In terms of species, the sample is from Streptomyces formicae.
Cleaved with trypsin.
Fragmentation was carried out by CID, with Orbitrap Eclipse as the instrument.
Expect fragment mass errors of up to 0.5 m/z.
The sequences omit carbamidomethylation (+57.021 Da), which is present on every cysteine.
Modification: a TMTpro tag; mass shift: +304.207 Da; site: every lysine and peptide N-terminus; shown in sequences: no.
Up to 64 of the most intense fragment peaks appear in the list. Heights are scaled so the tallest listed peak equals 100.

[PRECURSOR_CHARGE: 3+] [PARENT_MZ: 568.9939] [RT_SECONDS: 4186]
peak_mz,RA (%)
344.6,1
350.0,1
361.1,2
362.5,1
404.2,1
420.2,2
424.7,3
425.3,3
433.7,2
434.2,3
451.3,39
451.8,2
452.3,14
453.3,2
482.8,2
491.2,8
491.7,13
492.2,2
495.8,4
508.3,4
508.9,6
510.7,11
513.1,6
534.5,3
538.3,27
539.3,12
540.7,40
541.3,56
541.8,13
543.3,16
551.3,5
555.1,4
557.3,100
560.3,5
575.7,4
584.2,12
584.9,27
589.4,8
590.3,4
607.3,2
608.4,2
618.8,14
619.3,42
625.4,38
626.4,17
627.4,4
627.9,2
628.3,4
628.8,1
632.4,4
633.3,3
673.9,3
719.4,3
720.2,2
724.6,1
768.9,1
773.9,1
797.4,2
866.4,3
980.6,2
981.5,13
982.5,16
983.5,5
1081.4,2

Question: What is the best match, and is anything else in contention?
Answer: VVESFDVSSK (99%)

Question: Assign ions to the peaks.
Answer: 420.2: y(5)^2+; 433.7: b(5)^2+; 451.3: y(1); 491.7: b(6)^2+; 538.3: y(2); 539.3: y(2) M+1; 541.3: b(7)^2+; 584.2: b(8)^2+; 607.3: y(3)-18; 618.8: b(9)-18^2+; 625.4: y(3); 626.4: y(3) M+1; 632.4: b(3); 719.4: b(4); 720.2: b(4) M+1; 866.4: b(5); 981.5: b(6)